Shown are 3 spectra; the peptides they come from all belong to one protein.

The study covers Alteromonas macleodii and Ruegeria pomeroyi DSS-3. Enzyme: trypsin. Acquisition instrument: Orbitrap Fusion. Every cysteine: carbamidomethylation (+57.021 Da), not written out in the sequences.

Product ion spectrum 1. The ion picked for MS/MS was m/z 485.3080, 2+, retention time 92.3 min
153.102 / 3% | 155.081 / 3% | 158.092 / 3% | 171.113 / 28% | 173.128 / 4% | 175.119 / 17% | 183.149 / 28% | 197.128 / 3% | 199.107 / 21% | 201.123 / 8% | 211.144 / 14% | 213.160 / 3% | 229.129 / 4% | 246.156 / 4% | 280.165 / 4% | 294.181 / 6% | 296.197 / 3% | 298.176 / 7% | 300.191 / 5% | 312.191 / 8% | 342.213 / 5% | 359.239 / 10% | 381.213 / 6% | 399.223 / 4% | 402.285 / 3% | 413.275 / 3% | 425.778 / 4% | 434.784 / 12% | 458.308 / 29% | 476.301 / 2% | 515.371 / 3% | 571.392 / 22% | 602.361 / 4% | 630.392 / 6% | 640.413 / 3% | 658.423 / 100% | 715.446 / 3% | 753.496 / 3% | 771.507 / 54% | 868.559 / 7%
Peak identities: 158.092 y1-NH3, 171.113 a2, 173.128 internal-LS-CO, 175.119 y1, 183.149 internal-PL-CO, 199.107 b2, 201.123 internal-LS, 211.144 internal-PL, 213.160 internal-IV, 229.129 y2-NH3, 246.156 y2, 280.165 internal-PLS-H2O, 294.181 b3-H2O, 298.176 internal-PLS, 300.191 internal-SIV, 312.191 b3, 342.213 y3-NH3, 359.239 y3, 381.213 b4-H2O, 399.223 b4, 413.275 internal-LSIV, 425.778 y8-H2O 2+, 434.784 y8 2+, 458.308 y4, 476.301 precursor-H2O 2+, 571.392 y5, 640.413 y6-H2O, 658.423 y6, 753.496 y7-H2O, 771.507 y7, 868.559 y8
Ranking:
  TPLSIVLAR (confidence 0.99)

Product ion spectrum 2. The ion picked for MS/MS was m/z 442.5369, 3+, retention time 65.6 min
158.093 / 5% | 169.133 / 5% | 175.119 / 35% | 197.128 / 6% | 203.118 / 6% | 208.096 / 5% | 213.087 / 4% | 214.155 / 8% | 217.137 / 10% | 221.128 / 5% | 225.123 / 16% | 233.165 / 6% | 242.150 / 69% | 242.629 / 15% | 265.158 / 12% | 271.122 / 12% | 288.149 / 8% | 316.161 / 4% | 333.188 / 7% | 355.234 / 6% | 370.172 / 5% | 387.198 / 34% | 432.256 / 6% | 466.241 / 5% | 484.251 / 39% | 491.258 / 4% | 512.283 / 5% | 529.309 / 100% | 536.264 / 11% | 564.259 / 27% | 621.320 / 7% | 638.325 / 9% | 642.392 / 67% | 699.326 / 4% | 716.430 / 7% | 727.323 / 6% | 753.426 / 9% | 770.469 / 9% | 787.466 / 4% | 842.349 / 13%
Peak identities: 158.093 y1-NH3, 175.119 y1, 242.629 y4 2+, 271.122 b2-NH3, 288.149 b2, 370.172 y3-NH3, 387.198 y3, 466.241 y4-H2O, 484.251 y4, 536.264 a4, 564.259 b4, 699.326 a5, 727.323 b5, 842.349 b6
Ranking:
  MRFEYDPPDR (confidence 0.99)

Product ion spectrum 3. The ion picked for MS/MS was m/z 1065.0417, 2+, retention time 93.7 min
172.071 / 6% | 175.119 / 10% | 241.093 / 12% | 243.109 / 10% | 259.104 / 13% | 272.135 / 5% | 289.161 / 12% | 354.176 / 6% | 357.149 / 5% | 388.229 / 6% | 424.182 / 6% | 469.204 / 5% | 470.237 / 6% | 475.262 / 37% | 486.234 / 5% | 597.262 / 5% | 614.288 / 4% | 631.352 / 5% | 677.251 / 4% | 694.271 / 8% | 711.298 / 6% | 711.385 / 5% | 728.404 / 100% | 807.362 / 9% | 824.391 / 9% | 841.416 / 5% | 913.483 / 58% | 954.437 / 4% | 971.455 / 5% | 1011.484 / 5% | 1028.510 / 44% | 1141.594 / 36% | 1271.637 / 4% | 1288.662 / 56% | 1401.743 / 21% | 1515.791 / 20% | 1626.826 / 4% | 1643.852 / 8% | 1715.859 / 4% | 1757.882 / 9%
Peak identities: 172.071 b2, 175.119 y1, 241.093 b3-H2O, 243.109 internal-NQ, 259.104 b3, 272.135 y2-NH3, 289.161 y2, 354.176 b4-H2O, 357.149 internal-NQN, 388.229 y3, 469.204 b5-NH3, 470.237 internal-LNQN, 475.262 y4, 486.234 b5, 597.262 b6-NH3, 614.288 b6, 631.352 y6, 711.298 b7-NH3, 711.385 y7-NH3, 728.404 y7, 824.391 b8-NH3, 841.416 b8, 913.483 y9, 971.455 b9-NH3, 1011.484 y10-NH3, 1028.510 y10, 1141.594 y11, 1271.637 y12-NH3, 1288.662 y12, 1401.743 y13, 1515.791 y14, 1626.826 y15-NH3, 1643.852 y15, 1757.882 y16
Ranking:
  GNSLNQNLFIDGQPGVSVNR (confidence 0.99)

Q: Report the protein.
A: Outer membrane lipoprotein carrier protein LolA, putative (SPO3415, Q5LMZ7, Ruegeria pomeroyi).

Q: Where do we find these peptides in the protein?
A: MRFEYDPPDR (64-73), TPLSIVLAR (102-110), GNSLNQNLFIDGQPGVSVNR (179-198).

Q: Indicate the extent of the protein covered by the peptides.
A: 20% of the protein: 39 of 198 residues.